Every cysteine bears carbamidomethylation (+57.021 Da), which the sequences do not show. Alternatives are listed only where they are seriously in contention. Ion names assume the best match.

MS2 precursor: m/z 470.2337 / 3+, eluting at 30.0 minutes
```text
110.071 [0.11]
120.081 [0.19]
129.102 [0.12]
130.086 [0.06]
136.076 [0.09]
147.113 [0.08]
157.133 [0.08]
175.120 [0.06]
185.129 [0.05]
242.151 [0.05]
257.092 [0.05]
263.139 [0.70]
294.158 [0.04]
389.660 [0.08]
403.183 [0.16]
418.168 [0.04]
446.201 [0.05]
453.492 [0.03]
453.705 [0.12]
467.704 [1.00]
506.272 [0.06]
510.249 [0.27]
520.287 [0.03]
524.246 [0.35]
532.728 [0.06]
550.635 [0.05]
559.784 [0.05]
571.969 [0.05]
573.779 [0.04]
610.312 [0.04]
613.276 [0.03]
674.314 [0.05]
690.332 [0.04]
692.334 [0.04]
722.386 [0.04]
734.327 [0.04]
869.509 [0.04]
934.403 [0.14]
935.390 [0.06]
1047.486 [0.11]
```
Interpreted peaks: 110.071 imm. H | 120.081 imm. F | 129.102 a2 | 263.139 y2 | 294.158 b3 | 403.183 b8^2+ | 467.704 b9^2+ | 524.246 b10^2+ | 573.779 b11^2+ | 690.332 b7 | 934.403 b9 | 1047.486 b10
Proposed peptides:
1) VGHSTAHDEIVPF | 0.99
Formula: C63H93N17O20; Mass error: +0.7 ppm; Matched intensity: 63%; Backbone bonds with an ion: 6 of 12; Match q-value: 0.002; Termini: one end was not made by the enzyme; Residues the ladder does not order: V1-H3, S4-H7, P12-F13

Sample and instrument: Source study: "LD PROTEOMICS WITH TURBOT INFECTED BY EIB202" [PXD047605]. Species of origin: Scophthalmus maximus. The protein sample was treated with trypsin for digestion. The fragmentation method was HCD, and the measurements were made on Q Exactive HF.